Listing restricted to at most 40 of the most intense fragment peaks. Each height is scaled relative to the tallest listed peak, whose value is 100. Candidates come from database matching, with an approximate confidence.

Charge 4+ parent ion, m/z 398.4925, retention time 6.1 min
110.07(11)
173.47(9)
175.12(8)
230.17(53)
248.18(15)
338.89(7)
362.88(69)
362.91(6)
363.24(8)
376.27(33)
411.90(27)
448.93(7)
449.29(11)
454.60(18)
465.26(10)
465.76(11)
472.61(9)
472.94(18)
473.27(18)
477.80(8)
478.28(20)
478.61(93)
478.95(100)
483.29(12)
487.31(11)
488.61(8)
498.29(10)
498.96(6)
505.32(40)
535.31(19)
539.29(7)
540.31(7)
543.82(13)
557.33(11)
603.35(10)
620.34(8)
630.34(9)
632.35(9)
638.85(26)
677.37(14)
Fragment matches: 376.27 = y1 +K[TMT6plex]; 505.32 = y2 +E; 620.34 = y3 +D; 677.37 = y4 +G; 603.35 = y8++; 557.33 = b4; 543.82 = b7++ +K[TMT6plex]GD; 362.88 = b7+++; 487.31 = y2-H2O; 483.29 = b3-NH3; 540.31 = b4-NH3; 449.29 = b5-NH3++; 477.80 = b6-NH3++; 535.31 = b7-NH3++; 230.17 = whole tag
Top hit: [TMT6plex]-RGGGK[TMT6plex]GDEK[TMT6plex] [near certain, 99%]
Modifications: a TMT 6/10/11-plex tag on the N-terminus, a TMT 6/10/11-plex tag on K5 and a TMT 6/10/11-plex tag on K9
Precursor mass error: -3.1 ppm
Protein match: Small ribosomal subunit protein uS5 (CTHT_0047910, G0SAV4)
Location: 33-41
Organism: Chaetomium thermophilum
Observed mass: 1589.941 Da

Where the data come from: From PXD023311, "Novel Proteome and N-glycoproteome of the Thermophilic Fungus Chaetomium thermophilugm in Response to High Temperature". The sample under study is from Thermochaetoides thermophila. Sample conditions: strain: CGMCC 3.17990; material: mycelium; medium: CCM medium; time: 3 days growth; temperature: 30, 50 and 55 °C mixed in one TMT set; fraction: 5. The digestion used trypsin. Fragment spectra were generated by HCD and measured on Q Exactive Plus.